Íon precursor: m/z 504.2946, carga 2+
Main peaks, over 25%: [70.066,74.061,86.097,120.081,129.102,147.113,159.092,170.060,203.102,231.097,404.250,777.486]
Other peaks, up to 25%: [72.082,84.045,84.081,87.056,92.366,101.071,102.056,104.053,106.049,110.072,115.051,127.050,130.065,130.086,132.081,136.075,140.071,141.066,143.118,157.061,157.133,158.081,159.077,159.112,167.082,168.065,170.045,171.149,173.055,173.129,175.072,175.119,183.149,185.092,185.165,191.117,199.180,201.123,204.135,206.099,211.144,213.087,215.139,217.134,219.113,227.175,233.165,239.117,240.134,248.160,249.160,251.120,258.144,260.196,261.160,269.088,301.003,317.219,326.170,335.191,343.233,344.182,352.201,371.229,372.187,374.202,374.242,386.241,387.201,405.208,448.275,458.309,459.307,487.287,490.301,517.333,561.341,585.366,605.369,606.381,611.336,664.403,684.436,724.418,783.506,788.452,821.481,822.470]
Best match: TELFISGLK - very high, 99%
Molecular formula: C47H78N10O14
Calculated mass: 1006.5699 Da
Mass error: +4.7 ppm
Backbone bonds with an ion: 7 of 8
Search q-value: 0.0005
Measured neutral mass: 1006.575 Da
Identified fragments: 147.113 = y1; 260.196 = y2; 317.219 = y3; 404.250 = y4; 517.333 = y5; 664.403 = y6; 777.486 = y7; 231.097 = b2; 344.182 = b3; 129.102 = y1-H2O; 130.086 = y1-NH3; 386.241 = y4-H2O; 213.087 = b2-H2O; 326.170 = b3-H2O; 74.061 = a1; 203.102 = a2; 173.129 = internal-IS-CO; 201.123 = internal-IS; 233.165 = internal-LF-CO; 240.134 = internal-ISG-H2O; 258.144 = internal-ISG; 261.160 = internal-LF; 371.229 = internal-ISGL; 374.242 = internal-LFI; 84.045 = imm E-H2O; 84.081 = imm K-NH3; 86.097 = imm L/I; 102.056 = imm E; 120.081 = imm F

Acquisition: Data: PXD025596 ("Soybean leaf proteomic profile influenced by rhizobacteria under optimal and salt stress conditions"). Organism of origin: Glycine max. Experimental condition: material: leaf; setting: growth chamber, vermiculite; time: 28 days after planting. Enzymatic digestion was performed using trypsin. Measurements were performed with Q Exactive HF as the instrument.